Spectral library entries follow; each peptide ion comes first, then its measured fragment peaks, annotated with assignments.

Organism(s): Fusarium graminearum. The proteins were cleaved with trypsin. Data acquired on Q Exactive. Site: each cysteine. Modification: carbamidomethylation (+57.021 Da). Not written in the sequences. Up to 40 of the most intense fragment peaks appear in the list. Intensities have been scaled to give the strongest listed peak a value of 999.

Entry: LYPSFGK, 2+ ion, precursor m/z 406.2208
70.0661   209 (P immonium)
84.0815   40 (K-NH3 immonium)
86.0972   600 (L/I immonium)
87.0561   13
101.0715   37
120.0812   151 (F immonium)
129.1027   75 (y1-H2O)
130.0866   21 (y1-NH3)
136.0761   999 (Y immonium)
147.1132   61 (y1)
157.0978   42 (internal-PS-CO)
162.0920   13
167.0820   65 (internal-PS-H2O)
175.1199   38
185.0924   91 (internal-PS)
186.1237   44 (y2-H2O)
204.1350   163 (y2)
207.1134   199 (internal-SF-CO)
235.1089   19 (internal-SF)
249.1604   567 (a2)
268.1481   147 (y5 2+)
277.1547   43 (b2)
281.1617   13
314.1507   64 (internal-PSF-H2O)
321.1570   15
332.1619   41 (internal-PSF)
338.1829   23
351.2034   221 (y3)
361.1879   13
389.1833   35 (internal-PSFG)
420.2237   29 (y4-H2O)
430.2102   14
438.2358   170 (y4)
448.2164   26
451.2680   48
517.2794   37 (y5-H2O)
535.2888   339 (y5)
562.3008   17
579.3239   62
698.3524   12 (y6)
Reliability: 0.99

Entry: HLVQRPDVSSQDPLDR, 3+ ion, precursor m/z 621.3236
138.0662   41
155.0819   49
175.1195   265 (y1)
178.1339   69
212.1037   44
223.1560   458 (a2)
251.1509   387 (b2)
315.2036   134
332.2078   91 (b3-H2O)
423.7336   108 (b7 2+)
429.2471   59
483.2593   60 (y4-NH3)
500.2841   999 (y4)
596.3152   84
615.3136   53 (y5)
643.3748   51
673.3568   58
681.8439   135 (b12 2+)
682.3459   145 (b12 2+ M+1)
709.4004   86
742.4514   50
756.8757   41 (y13 2+)
757.3769   45 (y13 2+ M+1)
806.4118   466 (y14 2+)
806.9119   632 (y14 2+ M+1)
854.4479   46
862.9529   340 (y15 2+)
863.4554   440 (y15 2+ M+1)
871.4905   66
913.5166   44
917.4335   80 (y8)
942.5267   48
1013.4730   68
1016.5000   98 (y9)
1017.5159   68
1029.5688   41
1086.5867   81
1112.5355   292
1225.6221   207
1228.5939   83 (y11)
Reliability: 0.99

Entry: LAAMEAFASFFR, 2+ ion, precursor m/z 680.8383
101.0716   45
104.0533   147 (M immonium)
120.0813   163 (F immonium)
127.0870   145
147.1129   54
157.1339   448 (a2)
158.0930   47 (y1-NH3)
175.0910   231 (internal-AM-CO)
175.1199   192 (y1)
185.1290   999 (b2)
203.0854   207 (internal-AM)
211.1447   92
219.1140   52 (internal-AF)
221.0860   52
225.0438   75
229.1010   43
233.0961   45 (internal-ME-CO)
239.0957   73
256.1662   665 (b3)
261.0908   145 (internal-ME)
305.1609   85 (y2-NH3)
311.2094   93
322.1859   64 (y2)
332.1282   165 (internal-AME)
389.1557   208
403.1649   84 (internal-AAME)
452.2296   44 (y3-NH3)
469.2567   94 (y3)
556.2903   279 (y4)
627.3277   405 (y5)
774.3962   519 (y6)
845.4327   725 (y7)
877.4046   48
956.4660   53 (y8-H2O)
957.4603   60
974.4755   675 (y8)
1105.5162   341 (y9)
1176.5518   387 (y10)
1178.5436   68
1247.5942   116 (y11)
Reliability: 0.99